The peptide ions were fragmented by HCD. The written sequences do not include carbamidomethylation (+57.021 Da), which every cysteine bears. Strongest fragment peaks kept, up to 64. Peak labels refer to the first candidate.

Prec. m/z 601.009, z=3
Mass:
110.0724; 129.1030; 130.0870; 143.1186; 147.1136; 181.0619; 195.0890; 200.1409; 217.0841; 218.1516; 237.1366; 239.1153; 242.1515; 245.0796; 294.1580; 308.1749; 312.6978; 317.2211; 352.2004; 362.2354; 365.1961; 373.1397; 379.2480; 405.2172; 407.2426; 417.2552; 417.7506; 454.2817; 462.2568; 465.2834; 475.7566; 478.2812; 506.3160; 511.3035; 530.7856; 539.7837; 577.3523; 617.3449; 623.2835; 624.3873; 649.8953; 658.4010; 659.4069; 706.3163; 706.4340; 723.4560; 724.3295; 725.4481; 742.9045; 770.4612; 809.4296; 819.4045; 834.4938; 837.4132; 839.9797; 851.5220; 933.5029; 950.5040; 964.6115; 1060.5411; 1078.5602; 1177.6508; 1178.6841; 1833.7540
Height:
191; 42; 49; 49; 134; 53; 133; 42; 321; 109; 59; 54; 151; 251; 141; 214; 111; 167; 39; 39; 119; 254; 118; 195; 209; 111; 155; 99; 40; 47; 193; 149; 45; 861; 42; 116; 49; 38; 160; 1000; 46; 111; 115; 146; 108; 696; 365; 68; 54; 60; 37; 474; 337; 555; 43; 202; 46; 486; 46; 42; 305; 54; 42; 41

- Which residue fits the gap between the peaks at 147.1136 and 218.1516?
  Difference 71.0380, in line with alanine (A) (residue mass 71.0371).

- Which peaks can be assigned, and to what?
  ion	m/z
Imm-H	110.0724
y1-18	129.1030
y1-17	130.0870
y1	147.1136
internal-GH	195.0890
y2-18	200.1409
a2	217.0841
y2	218.1516
internal-HV	237.1366
internal-HT	239.1153
internal-QI	242.1515
b2	245.0796
internal-GHV	294.1580
internal-LGH	308.1749
y6^2	312.6978
y3	317.2211
internal-IHT	352.2004
y7^2	362.2354
internal-GHVA	365.1961
b3	373.1397
internal-VLGH	407.2426
y8-17^2	417.7506
y4	454.2817
internal-IHTI	465.2834
b8^2	475.7566
y5	511.3035
b9-18^2	530.7856
b9^2	539.7837
b5	623.2835
y6	624.3873
y12-17^2	649.8953
y12^2	658.4010
b6-18	706.3163
y7-17	706.4340
y7	723.4560
b6	724.3295
b13^2	742.9045
y14-17^2	770.4612
b7-18	819.4045
y8-17	834.4938
b7	837.4132
y8	851.5220
b8	950.5040
y9	964.6115
b9-18	1060.5411
b9	1078.5602

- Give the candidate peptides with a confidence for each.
  1) DEQIHTILQVLGHVAK [99%]

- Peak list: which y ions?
  y1, y2, y3, y4, y5, y6, y7, y8, y9 and y12.

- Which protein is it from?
  E3 ubiquitin-protein ligase RNF25 (RNF25, Q96BH1), residues 91 to 106.

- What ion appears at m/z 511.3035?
  The annotation at m/z 511.3035 is y5, which stands for the last 5 residues (GHVAK), charge 1+.